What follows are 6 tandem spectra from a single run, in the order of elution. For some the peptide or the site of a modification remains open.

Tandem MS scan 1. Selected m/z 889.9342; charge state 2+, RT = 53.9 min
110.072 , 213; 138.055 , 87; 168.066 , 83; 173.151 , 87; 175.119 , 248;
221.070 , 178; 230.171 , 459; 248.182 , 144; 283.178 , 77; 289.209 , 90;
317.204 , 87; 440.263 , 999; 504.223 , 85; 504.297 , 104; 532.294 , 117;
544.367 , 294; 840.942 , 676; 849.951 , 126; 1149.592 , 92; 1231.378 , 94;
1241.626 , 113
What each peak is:
y1 175.119
y4 440.263
b1 317.204
b3 532.294
y11-98 1149.592
b10-98 1241.626
a1 289.209
a3 504.297
precursor-98(2+) 840.942
cleaved tag 230.171
Best hit: (tmt)-SNTPESIAET(ph)PPAR
Confidence: 75%
Other candidates: (tmt)-SNTPES(ph)IAETPPAR (prob. 15%)
Localization is not certain.

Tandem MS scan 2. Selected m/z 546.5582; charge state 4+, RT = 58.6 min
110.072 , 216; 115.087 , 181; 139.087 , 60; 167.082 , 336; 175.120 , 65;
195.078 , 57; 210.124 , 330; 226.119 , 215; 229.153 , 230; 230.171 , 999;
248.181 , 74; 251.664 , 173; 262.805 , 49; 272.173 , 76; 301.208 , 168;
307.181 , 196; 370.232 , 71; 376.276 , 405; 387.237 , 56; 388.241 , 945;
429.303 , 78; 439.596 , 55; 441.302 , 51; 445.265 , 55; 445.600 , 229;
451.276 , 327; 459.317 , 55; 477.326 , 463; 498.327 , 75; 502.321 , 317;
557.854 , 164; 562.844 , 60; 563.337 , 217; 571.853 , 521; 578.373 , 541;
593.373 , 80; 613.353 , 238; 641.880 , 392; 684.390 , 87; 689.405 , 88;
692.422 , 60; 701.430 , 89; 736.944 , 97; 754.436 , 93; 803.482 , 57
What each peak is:
y1 376.276
y2 477.326
y3 578.373
y5 803.482
b1 301.208
b2 388.241
b4 613.353
b5 684.390
b7(2+) 571.853
y2-18 459.317
y4-17 689.405
y9-98(2+) 701.430
y10-98(2+) 736.944
b2-18 370.232
b7-18(2+) 562.844
b7-17(2+) 563.337
b9-98(2+) 641.880
b11-98(2+) 754.436
int. PQ 226.119
int. K(tmt)A 429.303
cleaved tag 230.171
Best hit: (tmt)-ASPQATK(tmt)AS(ph)PQTTK(tmt)
Confidence: 95%
Other candidates: none

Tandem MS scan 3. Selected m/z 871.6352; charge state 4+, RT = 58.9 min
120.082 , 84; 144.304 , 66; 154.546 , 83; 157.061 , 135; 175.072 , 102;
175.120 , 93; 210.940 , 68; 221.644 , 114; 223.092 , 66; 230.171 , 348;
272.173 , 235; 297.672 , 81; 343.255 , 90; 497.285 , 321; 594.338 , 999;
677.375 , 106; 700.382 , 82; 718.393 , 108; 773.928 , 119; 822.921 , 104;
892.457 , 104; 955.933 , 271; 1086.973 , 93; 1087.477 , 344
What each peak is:
y1 175.120
y2 272.173
y4 497.285
y5 594.338
y5(2+) 297.672
b1 343.255
b5 718.393
b7 892.457
b16(2+) 955.933
b18(2+) 1086.973
y6-98 677.375
b5-18 700.382
int. SS-18 157.061
int. SS 175.072
Imm-F 120.082
cleaved tag 230.171
Best hit: (tmt)-LNSSSSSSNSSNEREDFDSTSSSST(ph)PPQPR
Confidence: 60%
Other candidates: (tmt)-LNSSSSSSNSSNEREDFDSTS(ph)SSSTPPQPR (prob. 5%); (tmt)-LNSSSSSSNSSNEREDFDSTSSS(ph)STPPQPR (prob. 5%); (tmt)-LNSSSSSSNSSNEREDFDSTSS(ph)SSTPPQPR (prob. 5%); another sequence or form (prob. 25%)
Localization is not certain.

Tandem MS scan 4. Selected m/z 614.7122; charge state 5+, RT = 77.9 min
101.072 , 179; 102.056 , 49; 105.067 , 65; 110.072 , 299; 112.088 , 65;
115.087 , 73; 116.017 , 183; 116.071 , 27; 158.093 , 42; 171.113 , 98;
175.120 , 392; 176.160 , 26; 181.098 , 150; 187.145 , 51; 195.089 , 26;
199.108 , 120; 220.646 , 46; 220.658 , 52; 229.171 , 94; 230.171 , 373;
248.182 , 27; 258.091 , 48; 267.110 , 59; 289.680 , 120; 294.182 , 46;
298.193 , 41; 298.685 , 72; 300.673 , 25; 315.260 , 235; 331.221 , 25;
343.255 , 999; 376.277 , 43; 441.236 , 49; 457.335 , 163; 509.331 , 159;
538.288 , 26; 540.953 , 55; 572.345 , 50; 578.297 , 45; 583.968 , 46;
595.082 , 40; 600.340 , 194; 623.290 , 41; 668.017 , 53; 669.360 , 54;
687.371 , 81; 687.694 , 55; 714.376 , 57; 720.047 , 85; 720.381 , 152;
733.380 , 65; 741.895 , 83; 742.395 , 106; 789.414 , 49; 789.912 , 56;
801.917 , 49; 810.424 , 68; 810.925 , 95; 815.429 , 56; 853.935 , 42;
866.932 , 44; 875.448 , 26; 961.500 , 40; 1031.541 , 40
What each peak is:
y1 175.120
y2 331.221
b1 343.255
b3 600.340
b4 687.371
b5 815.429
y1-17 158.093
y13-98(2+) 741.895
y14-98(2+) 810.424
b4-18 669.360
a1 315.260
a3 572.345
int. PT-28 171.113
int. PT-18 181.098
int. HG 195.089
int. PT 199.108
int. PC(cam) 258.091
int. EH 267.110
int. PTIE 441.236
int. PPTIE 538.288
int. PTIEH 578.297
Imm-Q 101.072
Imm-E 102.056
Imm-H 110.072
Imm-R-17 112.088
cleaved tag 230.171
y13-98(2+) M+1 742.395
y14-98(2+) M+1 810.925
Best hit: (tmt)-IPC(cam)SQPPTIEHGSINLPRSS(ph)EERR
Confidence: 35%
Other candidates: (tmt)-IPC(cam)SQPPTIEHGSINLPRS(ph)SEERR (prob. 35%); (tmt)-IPC(cam)SQPPTIEHGS(ph)INLPRSSEERR (prob. 20%)
Localization is not certain.

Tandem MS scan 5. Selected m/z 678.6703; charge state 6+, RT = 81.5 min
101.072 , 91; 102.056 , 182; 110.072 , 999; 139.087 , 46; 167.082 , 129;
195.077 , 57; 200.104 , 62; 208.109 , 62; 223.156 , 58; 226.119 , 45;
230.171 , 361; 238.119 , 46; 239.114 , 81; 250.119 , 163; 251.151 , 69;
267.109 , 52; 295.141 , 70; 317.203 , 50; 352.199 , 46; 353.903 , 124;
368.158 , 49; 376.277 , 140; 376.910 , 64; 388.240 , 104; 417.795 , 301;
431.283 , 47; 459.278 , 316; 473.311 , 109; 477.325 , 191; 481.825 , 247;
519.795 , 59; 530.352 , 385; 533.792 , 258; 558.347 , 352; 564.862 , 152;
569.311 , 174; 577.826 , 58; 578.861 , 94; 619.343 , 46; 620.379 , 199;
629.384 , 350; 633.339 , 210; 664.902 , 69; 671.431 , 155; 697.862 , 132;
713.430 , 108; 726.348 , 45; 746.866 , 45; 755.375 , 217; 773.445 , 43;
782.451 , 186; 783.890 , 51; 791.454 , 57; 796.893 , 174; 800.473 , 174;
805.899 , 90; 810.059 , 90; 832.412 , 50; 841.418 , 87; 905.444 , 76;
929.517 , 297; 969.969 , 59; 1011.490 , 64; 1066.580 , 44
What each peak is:
y1 376.277
y2 477.325
y3(2+) 417.795
y4(2+) 481.825
y5(2+) 530.352
y5(3+) 353.903
b1 317.203
b2 388.240
b3 459.278
b4 558.347
b5 671.431
b6 800.473
b7 929.517
b8 1066.580
b8(2+) 533.792
b9(2+) 569.311
b10(2+) 633.339
b11(2+) 697.862
b12(2+) 755.375
b13(2+) 805.899
b14(2+) 841.418
b15(2+) 905.444
b16(2+) 969.969
b18(3+) 726.348
y4-17(2+) 473.311
y6-98(2+) 564.862
y7-98(2+) 629.384
y8-98(2+) 664.902
y9-98(2+) 713.430
b12-17(2+) 746.866
b13-18(2+) 796.893
b14-18(2+) 832.412
b17-18(2+) 1011.490
a3 431.283
int. AQ 200.104
int. HL-28 223.156
int. PQ 226.119
int. TH 239.114
int. HL 251.151
int. EH 267.109
int. THL 352.199
int. ETH 368.158
Imm-Q 101.072
Imm-E 102.056
Imm-H 110.072
cleaved tag 230.171
Best hit: (tmt)-SAAVLEEHAQEDTAQETHLSS(ph)PAES(ph)PQK(tmt)TK(tmt)
Confidence: 60%
Other candidates: (tmt)-SAAVLEEHAQEDTAQET(ph)HLSSPAES(ph)PQK(tmt)TK(tmt) (prob. 20%); (tmt)-SAAVLEEHAQEDTAQETHLS(ph)SPAES(ph)PQK(tmt)TK(tmt) (prob. 15%)
Localization is not certain.

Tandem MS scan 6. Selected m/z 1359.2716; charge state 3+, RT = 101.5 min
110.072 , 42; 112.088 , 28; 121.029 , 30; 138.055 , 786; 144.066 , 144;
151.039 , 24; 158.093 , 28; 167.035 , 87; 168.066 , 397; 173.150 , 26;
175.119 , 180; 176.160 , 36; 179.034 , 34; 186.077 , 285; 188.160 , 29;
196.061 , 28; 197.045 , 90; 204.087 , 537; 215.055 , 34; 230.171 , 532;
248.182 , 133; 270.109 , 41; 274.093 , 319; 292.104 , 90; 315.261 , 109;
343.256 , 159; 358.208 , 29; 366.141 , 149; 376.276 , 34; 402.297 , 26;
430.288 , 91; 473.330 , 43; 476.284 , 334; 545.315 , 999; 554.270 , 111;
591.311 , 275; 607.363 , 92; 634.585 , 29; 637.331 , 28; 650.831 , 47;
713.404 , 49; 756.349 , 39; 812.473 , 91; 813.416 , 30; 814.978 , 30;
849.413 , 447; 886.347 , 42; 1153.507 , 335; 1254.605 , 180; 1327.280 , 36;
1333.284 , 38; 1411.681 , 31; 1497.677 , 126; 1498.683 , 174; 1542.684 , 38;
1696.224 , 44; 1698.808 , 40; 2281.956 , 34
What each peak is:
y1 175.119
y4 476.284
y5 591.311
y12 1254.605
y15 1497.677
b1 343.256
b2 430.288
b3 545.315
b5 713.404
b6 812.473
b10(2+) 650.831
b14(2+) 849.413
y1-17 158.093
y3-17 358.208
b11-17 1411.681
a1 315.261
a2 402.297
int. PGD 270.109
Imm-R-17 112.088
cleaved tag 230.171
y15 M+1 1498.683
Best hit: (tmt)-LSDPAVC(cam)GDRQPGDPSNTS(ph)AEDGADSGYVAADDTLSR
Confidence: 40%
Other candidates: (tmt)-LSDPAVC(cam)GDRQPGDPSNT(ph)SAEDGADSGYVAADDTLSR (prob. 25%); (tmt)-LSDPAVC(cam)GDRQPGDPS(ph)NTSAEDGADSGYVAADDTLSR (prob. 25%)
Localization is not certain.

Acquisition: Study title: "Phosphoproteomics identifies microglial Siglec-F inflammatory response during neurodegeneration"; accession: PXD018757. The biological material was derived from Mus musculus. Experimental condition: method: TMT labelled, phosphopeptide enrichment, LC-MS/MS. The digestion used trypsin. Fragmentation was carried out by HCD.